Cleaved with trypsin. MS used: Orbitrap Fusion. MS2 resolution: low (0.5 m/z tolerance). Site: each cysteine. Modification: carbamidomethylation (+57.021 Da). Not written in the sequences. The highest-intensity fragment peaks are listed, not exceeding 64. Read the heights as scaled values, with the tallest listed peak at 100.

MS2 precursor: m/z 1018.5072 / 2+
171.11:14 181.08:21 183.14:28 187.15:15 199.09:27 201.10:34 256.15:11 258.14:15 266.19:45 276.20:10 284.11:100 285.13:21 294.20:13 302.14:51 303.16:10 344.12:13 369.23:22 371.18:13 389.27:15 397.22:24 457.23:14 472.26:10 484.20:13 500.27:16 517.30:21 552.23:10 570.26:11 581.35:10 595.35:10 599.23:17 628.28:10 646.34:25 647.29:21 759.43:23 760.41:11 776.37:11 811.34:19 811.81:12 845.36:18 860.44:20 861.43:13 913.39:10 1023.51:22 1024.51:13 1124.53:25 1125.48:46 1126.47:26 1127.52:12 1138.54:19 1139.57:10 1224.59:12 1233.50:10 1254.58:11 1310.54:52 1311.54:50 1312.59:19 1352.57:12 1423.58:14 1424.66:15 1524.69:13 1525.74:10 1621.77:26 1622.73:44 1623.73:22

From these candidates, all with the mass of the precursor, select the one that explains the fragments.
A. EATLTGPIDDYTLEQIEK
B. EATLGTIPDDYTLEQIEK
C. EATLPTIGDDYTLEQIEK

C
Matching b and y ions: 14 for A, 14 for B and 16 for C.

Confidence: confident, 99%
Peaks accounted for: b2-H2O = 183.14, b2 = 201.10, y2-H2O = 258.14, y2 = 276.20, b3-H2O = 284.11, b3 = 302.14, y3-H2O = 371.18, y3 = 389.27, b4-H2O = 397.22, a5 = 484.20, y4-NH3 = 500.27, y4 = 517.30, b6-H2O = 595.35, y5-H2O = 628.28, y5 = 646.34, y6 = 759.43, y6 iso1 = 760.41, y14(2+) = 811.34, y7 = 860.44, y7 iso1 = 861.43, y8 = 1023.51, y8 iso1 = 1024.51, y9 = 1138.54, y9 iso1 = 1139.57, y11 = 1310.54, y11 iso1 = 1311.54, y12 = 1423.58, y12 iso1 = 1424.66, y13 = 1524.69, y13 iso1 = 1525.74, y14 = 1621.77